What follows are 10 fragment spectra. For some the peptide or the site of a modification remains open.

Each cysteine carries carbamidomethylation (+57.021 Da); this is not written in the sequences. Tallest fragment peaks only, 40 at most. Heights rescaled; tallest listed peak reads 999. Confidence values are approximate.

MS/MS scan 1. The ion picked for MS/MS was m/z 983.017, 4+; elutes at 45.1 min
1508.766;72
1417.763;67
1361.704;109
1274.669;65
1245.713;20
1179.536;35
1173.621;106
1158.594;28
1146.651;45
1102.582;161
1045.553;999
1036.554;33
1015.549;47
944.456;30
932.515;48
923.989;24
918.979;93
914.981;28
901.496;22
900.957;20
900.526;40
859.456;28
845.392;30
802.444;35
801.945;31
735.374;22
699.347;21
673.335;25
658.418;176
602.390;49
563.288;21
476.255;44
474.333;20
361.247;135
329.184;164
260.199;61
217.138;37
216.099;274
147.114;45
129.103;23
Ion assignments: y1 at 147.114; y2 at 260.199; y4 at 474.333; y6 at 602.390; y9 at 932.515; y11 at 1146.651; y12 at 1245.713; y14 at 1417.763; y16(2+) at 801.945; y17(2+) at 859.456; y20(2+) at 1045.553; y1-H2O at 129.103; y18-NH3(2+) at 914.981; y20-H2O(2+) at 1036.554; y22-NH3(2+) at 1158.594; TN internal at 216.099; ITN internal at 329.184; y16(2+) iso1 at 802.444
Rank 1: KAVADAIRTSLGPKGMDKMIQDGKGDVTITNDGATILK, 90%
Calculated mass: 3928.0762 Da
Share of listed intensity explained: 60%
Neutral mass: 3928.039 Da
Order not fixed by the main ion series: K1-K18, M19-Q21, G23-K24, G25-D26, T28-I29, T30-D32, G33-A34, T35-I36

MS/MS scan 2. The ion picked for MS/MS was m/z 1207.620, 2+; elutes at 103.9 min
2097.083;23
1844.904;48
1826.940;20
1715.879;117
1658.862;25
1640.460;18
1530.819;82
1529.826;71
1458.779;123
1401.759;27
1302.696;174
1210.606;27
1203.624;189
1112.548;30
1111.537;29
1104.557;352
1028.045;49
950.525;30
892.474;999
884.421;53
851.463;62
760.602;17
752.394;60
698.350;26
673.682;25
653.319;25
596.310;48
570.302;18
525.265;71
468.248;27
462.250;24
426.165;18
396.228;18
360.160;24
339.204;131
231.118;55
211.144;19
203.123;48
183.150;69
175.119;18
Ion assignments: y1 at 175.119; y4 at 462.250; y8 at 892.474; y10 at 1104.557; y11 at 1203.624; y12 at 1302.696; y13 at 1401.759; y14 at 1458.779; y15 at 1529.826; y16 at 1658.862; y17 at 1715.879; b2 at 231.118; b3 at 360.160; b5 at 570.302; b6 at 698.350; b8 at 884.421; b11 at 1111.537; b12 at 1210.606; y18-NH3 at 1826.940; a2 at 203.123; PI-CO internal at 183.150; PI internal at 211.144; PIQ internal at 339.204; PIQG internal at 396.228; EPIQ internal at 468.248; PIQGE internal at 525.265; PIQGEA internal at 596.310; b11 iso1 at 1112.548; y15 iso1 at 1530.819
Rank 1: MVEPIQGEAGVVVPDPGYLMGVR at M+1, 90%
Calculated mass: 2412.2181 Da
Share of listed intensity explained: 89%
Neutral mass: 2413.225 Da (M+1 peak)
Order not fixed by the main ion series: M1-V2, P4-I5, P14-D15, P16-L19, M20-V22

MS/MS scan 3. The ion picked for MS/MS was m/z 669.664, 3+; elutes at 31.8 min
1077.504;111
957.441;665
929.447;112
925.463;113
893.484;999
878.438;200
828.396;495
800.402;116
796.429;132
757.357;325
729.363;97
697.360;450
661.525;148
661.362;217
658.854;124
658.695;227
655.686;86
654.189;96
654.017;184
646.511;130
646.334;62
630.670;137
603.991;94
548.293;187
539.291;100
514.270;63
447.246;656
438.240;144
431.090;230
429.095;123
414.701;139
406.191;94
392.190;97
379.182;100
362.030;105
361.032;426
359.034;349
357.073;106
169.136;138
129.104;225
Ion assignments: y3 at 438.240; y4 at 539.291; y6 at 697.360; y7 at 796.429; y8 at 893.484; y8(2+) at 447.246; y16(2+) at 925.463; b6 at 800.402; y1-H2O at 129.104; b6-NH3(2+) at 392.190; LRED internal at 514.270
Rank 1: R(cit)LREDENAEPVGTTYQK, 65%; or RLREDEN(deam)AEPVGTTYQK, 15%; or RLREDENAEPVGTTYQK at M+1, 5%
Neutral mass: 2005.970 Da

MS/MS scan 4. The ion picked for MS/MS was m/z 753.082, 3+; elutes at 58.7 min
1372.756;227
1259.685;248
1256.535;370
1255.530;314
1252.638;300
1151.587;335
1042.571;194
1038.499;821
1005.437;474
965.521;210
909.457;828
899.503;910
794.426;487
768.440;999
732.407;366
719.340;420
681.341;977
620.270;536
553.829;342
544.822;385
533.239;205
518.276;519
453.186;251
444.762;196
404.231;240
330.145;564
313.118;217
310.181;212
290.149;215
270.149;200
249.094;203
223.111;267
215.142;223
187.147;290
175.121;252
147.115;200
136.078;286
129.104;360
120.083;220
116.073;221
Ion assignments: y1 at 147.115; y7 at 794.426; y8 at 909.457; y9 at 1038.499; y10 at 1151.587; y11 at 1252.638; b10(2+) at 553.829; b13(2+) at 732.407; y2-NH3(2+) at 116.073; b8-H2O(2+) at 444.762; b10-H2O(2+) at 544.822; imm(Y) at 136.078
Rank 1: KNVVHQLSVTLEDLYNGVTK, 90%
Calculated mass: 2256.2114 Da
Share of listed intensity explained: 32%
Neutral mass: 2256.224 Da
Order not fixed by the main ion series: K1-V9, L14-T19

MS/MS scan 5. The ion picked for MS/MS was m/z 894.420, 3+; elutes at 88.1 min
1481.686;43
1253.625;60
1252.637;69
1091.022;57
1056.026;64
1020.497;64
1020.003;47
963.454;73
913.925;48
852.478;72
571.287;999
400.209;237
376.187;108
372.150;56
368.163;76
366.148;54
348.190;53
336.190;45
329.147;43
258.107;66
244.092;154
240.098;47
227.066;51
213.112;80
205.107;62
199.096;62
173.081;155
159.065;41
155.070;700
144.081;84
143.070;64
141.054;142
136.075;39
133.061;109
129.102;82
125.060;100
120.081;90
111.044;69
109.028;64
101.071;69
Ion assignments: y6 at 852.478; y10 at 1252.637; y12 at 1481.686; y15(2+) at 913.925; y16(2+) at 963.454; y17(2+) at 1020.003; y19(2+) at 1091.022; b2 at 244.092; b3 at 372.150; b2-NH3 at 227.066; imm(Q) at 101.071; imm(Y) at 136.075; y17(2+) iso1 at 1020.497
Rank 1: DQQEAALVDMVNDGVEDLRCKYI, 90%
Calculated mass: 2680.2473 Da
Share of listed intensity explained: 18%
Neutral mass: 2680.238 Da
Order not fixed by the main ion series: D1-Q2, D9-V11, N12-D13, G14-D17, L18-I23

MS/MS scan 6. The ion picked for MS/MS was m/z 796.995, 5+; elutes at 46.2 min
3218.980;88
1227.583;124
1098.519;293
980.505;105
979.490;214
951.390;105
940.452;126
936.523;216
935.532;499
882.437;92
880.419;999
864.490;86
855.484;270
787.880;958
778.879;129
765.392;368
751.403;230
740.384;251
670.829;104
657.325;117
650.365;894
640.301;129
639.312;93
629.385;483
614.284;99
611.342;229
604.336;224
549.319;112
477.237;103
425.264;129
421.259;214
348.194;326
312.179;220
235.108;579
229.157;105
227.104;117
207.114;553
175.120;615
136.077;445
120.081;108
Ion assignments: y1 at 175.120; y3 at 421.259; y4 at 549.319; y5 at 650.365; y6 at 765.392; y7 at 880.419; y8 at 979.490; b17(3+) at 657.325; b19(2+) at 1098.519; imm(F) at 120.081; imm(Y) at 136.077
Rank 1: SHSM(ox)RYFFTSVSRPGRGEPRFIAVGYVDDTQFVR, 90%
Calculated mass: 3979.9540 Da
Share of listed intensity explained: 39%
Neutral mass: 3979.939 Da
Order not fixed by the main ion series: S1-G17, E18-P19, R20-Y26, F32-V33

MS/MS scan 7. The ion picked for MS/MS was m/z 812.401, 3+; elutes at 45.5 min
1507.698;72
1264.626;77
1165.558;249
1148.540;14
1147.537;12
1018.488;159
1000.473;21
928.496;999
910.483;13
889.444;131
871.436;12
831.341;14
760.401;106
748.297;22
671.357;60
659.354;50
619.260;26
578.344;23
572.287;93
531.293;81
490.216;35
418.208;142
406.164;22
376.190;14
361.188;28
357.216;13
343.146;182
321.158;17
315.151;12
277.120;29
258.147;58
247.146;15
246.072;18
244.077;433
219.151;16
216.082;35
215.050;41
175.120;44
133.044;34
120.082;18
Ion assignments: y1 at 175.120; y3 at 361.188; y4 at 418.208; y5 at 531.293; y6 at 659.354; y7 at 760.401; y8 at 889.444; y9 at 1018.488; y10 at 1165.558; y11 at 1264.626; y8-H2O at 871.436; y9-H2O at 1000.473; y10-H2O at 1147.537; y10-NH3 at 1148.540; VFE internal at 376.190; FEE internal at 406.164; imm(F) at 120.082; imm(C(cam)) at 133.044
Rank 1: ALSADVLGRCQVFEETQIGGER, 90%
Calculated mass: 2434.1911 Da
Share of listed intensity explained: 35%
Neutral mass: 2434.181 Da
Order not fixed by the main ion series: A1-Q11, G20-E21

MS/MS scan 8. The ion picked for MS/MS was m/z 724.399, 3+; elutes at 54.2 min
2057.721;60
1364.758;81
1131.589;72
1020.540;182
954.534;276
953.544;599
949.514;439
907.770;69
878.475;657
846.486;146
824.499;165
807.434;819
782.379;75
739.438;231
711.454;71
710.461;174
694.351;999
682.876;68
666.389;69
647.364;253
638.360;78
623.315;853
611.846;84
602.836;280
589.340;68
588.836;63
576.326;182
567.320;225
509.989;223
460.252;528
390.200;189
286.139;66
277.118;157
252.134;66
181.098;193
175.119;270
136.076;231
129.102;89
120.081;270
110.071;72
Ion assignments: y1 at 175.119; y4 at 460.252; y5 at 623.315; y6 at 694.351; y7 at 807.434; y8 at 878.475; y9 at 949.514; y10 at 1020.540; b6 at 710.461; b7 at 824.499; b8 at 953.544; b10(2+) at 576.326; b11(2+) at 611.846; b12(2+) at 647.364; b13 at 1364.758; b13(2+) at 682.876; b10-H2O(2+) at 567.320; b11-H2O(2+) at 602.836; b12-H2O(2+) at 638.360; GLD internal at 286.139; imm(Y) at 136.076
Rank 1: N(deam)VLRIINEPTAAAIAYGLDR, 95%
Calculated mass: 2170.1746 Da
Share of listed intensity explained: 75%
Neutral mass: 2170.175 Da
Order not fixed by the main ion series: N1-I6, P9-T10, G17-D19

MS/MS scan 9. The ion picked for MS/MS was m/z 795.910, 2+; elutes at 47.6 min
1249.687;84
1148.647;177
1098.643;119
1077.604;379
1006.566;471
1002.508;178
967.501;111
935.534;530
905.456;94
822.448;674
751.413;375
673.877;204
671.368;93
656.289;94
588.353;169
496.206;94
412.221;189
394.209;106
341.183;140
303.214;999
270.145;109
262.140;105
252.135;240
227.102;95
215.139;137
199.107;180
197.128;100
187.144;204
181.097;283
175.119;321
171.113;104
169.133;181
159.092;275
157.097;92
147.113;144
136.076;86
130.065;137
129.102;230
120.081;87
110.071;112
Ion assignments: y1 at 175.119; y2 at 303.214; y5 at 588.353; y6 at 751.413; y7 at 822.448; y8 at 935.534; y9 at 1006.566; y10 at 1077.604; y11 at 1148.647; y12 at 1249.687; y13(2+) at 673.877; b7 at 656.289; b5-H2O at 496.206; GL internal at 171.113; PT-H2O internal at 181.097; PT internal at 199.107; EP internal at 227.102; PTA-H2O internal at 252.135; PTA internal at 270.145; PTAA internal at 341.183; PTAAA internal at 412.221; imm(Y) at 136.076
Rank 1: N(deam)EPTAAAIAYGLDKR, 99%
Calculated mass: 1589.8049 Da
Share of listed intensity explained: 71%
Neutral mass: 1589.805 Da
Order not fixed by the main ion series: N1-E2, G11-D13

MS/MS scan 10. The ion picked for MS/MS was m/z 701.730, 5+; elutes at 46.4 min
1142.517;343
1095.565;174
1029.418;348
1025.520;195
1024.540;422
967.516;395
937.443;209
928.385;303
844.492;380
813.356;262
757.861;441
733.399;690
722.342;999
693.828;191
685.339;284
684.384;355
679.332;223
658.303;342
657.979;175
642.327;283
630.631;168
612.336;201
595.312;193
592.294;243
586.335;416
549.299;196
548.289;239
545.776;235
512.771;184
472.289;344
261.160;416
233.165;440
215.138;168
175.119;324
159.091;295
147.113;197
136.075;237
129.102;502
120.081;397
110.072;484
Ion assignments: y1 at 175.119; y4 at 472.289; y5 at 586.335; y6 at 733.399; y8 at 967.516; y9 at 1024.540; y9(2+) at 512.771; y10 at 1095.565; y10(2+) at 548.289; y12(2+) at 642.327; y13(2+) at 722.342; imm(H) at 110.072; imm(F) at 120.081
Rank 1: (ac)-LTEGLHGFHVHEFGDNTAGCTSAGPHFNPLSR, 90%
Calculated mass: 3503.6065 Da
Share of listed intensity explained: 41%
Neutral mass: 3503.614 Da
Order not fixed by the main ion series: L1-G19, T21-S22, P25-H26, P29-S31

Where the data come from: The sample was obtained from Homo sapiens. Dissociation method: HCD.